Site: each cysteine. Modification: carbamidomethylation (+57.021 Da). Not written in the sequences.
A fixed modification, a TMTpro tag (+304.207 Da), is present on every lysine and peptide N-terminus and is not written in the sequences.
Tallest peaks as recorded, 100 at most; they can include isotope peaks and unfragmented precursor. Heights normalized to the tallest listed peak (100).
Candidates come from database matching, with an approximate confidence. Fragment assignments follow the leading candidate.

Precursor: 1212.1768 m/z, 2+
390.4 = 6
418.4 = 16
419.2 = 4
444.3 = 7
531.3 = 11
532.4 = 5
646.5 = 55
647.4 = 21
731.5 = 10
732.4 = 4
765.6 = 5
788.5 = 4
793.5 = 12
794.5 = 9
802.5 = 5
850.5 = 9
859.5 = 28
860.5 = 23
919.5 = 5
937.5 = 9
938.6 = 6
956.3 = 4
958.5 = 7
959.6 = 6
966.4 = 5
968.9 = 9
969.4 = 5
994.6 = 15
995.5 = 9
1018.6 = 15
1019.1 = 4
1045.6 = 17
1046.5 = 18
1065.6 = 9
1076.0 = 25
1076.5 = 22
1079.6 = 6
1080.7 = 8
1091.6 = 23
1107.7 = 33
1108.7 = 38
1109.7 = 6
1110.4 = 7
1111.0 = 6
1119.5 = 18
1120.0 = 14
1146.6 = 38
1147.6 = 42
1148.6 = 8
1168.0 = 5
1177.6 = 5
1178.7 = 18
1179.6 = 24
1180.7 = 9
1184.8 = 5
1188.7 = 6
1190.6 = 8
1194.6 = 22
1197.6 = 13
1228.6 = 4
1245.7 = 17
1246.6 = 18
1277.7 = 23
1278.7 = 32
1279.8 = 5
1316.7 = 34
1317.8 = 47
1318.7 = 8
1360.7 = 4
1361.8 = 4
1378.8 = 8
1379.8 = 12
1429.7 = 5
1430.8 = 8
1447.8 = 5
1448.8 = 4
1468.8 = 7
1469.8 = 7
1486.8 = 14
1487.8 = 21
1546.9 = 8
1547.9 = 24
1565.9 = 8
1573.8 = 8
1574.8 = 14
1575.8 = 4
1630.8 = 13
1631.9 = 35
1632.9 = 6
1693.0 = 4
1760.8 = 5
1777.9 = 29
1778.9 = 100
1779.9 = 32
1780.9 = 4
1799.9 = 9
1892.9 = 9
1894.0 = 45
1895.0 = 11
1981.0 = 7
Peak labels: y_4+ 444.3, y_7+ 731.5, y_8+ 802.5, y_9+ 859.5, y_10+ 958.5, y_11+ 1045.6, y_12+ 1146.6, y_13+ 1245.7, y_14+ 1316.7, y_15+ 1429.7, y_16+ 1486.8, y_17+ 1573.8, y_18+ 1630.8, y_19+ 1777.9, y_20+ 1892.9, b_1+ 418.4, b_2+ 531.3, b_3+ 646.5, b_4+ 793.5, b_5+ 850.5, b_6+ 937.5, b_7+ 994.6, b_8+ 1107.7, b_9+ 1178.7, b_10+ 1277.7, b_11+ 1378.8, b_15+ 1693.0, y_13-NH3+ 1228.6, y_16-H2O+ 1468.8, y_19-NH3+ 1760.8, b_6-H2O+ 919.5, b_11-NH3+ 1361.8, b_12-H2O+ 1447.8, b_13-H2O+ 1546.9, a_1+ 390.4, a_4+ 765.6, a_8+ 1079.6, b_1+ 13C 419.2, b_2+ 13C 532.4, b_3+ 13C 647.4, y_7+ 13C 732.4, b_6+ 13C 938.6, b_7+ 13C 995.5
Rank 1: LIDFGSGIAVTSVGASAEAVVR (99%)
Modifications: only the fixed ones
Formula: C101[13C]7H180N26[15N]2O34
Monoisotopic mass: 2422.3392 Da
Precursor mass error: -0.1 ppm
Explained intensity: 38%
Bond coverage: 16 of 21
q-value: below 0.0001

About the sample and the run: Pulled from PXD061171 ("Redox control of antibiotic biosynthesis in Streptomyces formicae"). Material from Streptomyces formicae was analysed. Recorded for this sample: material: whole-cell biomass; medium: SFM agar; time: 5 days growth. Peptides were produced with trypsin as the protease. Spectra from Orbitrap Eclipse, fragmentation method CID. Expect fragment mass errors of up to 0.5 m/z.